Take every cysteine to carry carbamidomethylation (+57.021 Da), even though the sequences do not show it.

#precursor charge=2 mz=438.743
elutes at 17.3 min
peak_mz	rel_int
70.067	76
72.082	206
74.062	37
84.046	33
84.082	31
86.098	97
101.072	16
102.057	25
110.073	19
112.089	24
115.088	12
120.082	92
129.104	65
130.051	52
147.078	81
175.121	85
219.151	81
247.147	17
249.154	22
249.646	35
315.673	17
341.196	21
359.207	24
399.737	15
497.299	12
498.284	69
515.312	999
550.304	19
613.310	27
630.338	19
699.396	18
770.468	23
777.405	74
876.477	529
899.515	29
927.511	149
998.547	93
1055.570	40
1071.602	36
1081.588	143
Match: VFDPSRR [high, 99%]
Chemical formula: C38H61N13O11
Calculated monoisotopic mass: 875.4613 Da
Explained intensity: 69%
Backbone bonds with an ion: 4 of 6
Measured neutral mass: 875.471 Da
Peptide ends: one end was not made by the enzyme
Order not fixed by the main ion series: P4-R6
What each peak is: 70.067: immonium P, 72.082: immonium V, 112.089: immonium R-NH3, 120.082: immonium F, 175.121: y1, 219.151: a2, 247.147: b2, 249.154: y4-H2O²⁺, 249.646: y4-NH3²⁺, 315.673: y5²⁺, 341.196: internal-PSR, 497.299: y4-H2O, 498.284: y4-NH3, 515.312: y4, 613.310: y5-NH3, 630.338: y5, 777.405: y6, 876.477: precursor

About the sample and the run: The sample analysed here came from Malus domestica. Proteins were subjected to digestion with chymotrypsin. The measurements were made on Q Exactive.